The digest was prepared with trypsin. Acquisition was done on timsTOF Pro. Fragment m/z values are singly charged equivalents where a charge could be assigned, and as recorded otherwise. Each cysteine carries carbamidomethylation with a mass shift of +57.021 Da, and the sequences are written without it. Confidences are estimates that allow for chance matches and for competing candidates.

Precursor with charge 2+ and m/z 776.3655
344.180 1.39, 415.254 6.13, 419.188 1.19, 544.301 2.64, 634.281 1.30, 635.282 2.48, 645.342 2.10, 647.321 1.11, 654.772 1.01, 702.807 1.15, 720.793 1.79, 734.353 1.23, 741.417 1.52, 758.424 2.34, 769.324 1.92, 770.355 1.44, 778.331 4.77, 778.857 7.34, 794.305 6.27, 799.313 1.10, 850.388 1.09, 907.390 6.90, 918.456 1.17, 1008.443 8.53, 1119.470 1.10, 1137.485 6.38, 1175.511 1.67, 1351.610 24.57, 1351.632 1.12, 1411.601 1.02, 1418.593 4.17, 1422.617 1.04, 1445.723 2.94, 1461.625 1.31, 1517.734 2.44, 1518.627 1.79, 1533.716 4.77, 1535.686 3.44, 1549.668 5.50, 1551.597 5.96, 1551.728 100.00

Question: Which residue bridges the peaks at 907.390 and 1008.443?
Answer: A difference of 101.053 is observed; it matches threonine (T), residue mass 101.048.

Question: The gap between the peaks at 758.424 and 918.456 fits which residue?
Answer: Measured gap 160.032 versus residue mass 160.031: a match to cysteine (C) with carbamidomethylation.

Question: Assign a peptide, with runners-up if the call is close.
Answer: SIK(hib)ETICSQDER
Match confidence: fairly confident, 90%
Alternative assignments: n/a

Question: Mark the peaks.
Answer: 1551.728 -> p; 1351.610 -> y10; 1008.443 -> y8; 907.390 -> y7; 1137.485 -> y9; 794.305 -> y6; 415.254 -> b3; 544.301 -> b4; 758.424 -> b6; 645.342 -> b5; 344.180 -> int(ETI); 634.281 -> y5; 419.188 -> y3; 918.456 -> b7; 1119.470 -> y9-H2O

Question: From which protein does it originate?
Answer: Coronin-1C (Coro1c, Q9WUM4), residues 450 to 461.